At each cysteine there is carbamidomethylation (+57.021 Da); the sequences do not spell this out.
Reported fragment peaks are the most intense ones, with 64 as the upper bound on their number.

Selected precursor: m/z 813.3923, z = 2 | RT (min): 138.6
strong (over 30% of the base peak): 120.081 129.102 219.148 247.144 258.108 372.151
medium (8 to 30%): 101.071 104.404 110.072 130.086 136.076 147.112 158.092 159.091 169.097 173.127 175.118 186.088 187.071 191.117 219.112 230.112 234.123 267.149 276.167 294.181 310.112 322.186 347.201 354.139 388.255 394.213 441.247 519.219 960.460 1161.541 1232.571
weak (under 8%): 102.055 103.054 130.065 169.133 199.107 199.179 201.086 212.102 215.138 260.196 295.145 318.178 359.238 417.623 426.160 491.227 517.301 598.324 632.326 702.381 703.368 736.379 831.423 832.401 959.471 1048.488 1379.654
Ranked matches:
* VFFANSGAEAN[Deamidated]EGAIK: 0.85
* VFFAN[Deamidated]SGAEANEGAIK: 0.10
The fragments leave the site open.
Mass error: -2.0 ppm
Intensity explained: 45%
Cleavages seen: 11 of 15
From protein: Acetylornithine aminotransferase 2 (argD2, Q7WDN7)
Position in protein: 96-111
Organism: Bordetella bronchiseptica
Observed mass: 1624.770 Da
Fragment ions (top candidate): y1 = 147.112; y2 = 260.196; y4 = 388.255; y5 = 517.301; y6 = 632.326; y7 = 703.368; y8 = 832.401; y10 = 960.460; y12 = 1161.541; y13 = 1232.571; y14 = 1379.654; b2 = 247.144; b3 = 394.213; y1-18 = 129.102; y1-17 = 130.086; a2 = 219.148; int(GAE) = 258.108; E immonium = 102.055; F immonium = 120.081

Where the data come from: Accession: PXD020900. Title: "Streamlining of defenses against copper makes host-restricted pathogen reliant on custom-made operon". The biological source of the sample is Bordetella bronchiseptica. The sample: material: cells; medium: Stainer-Scholte medium. The proteins underwent trypsin digestion. Spectra from Q Exactive.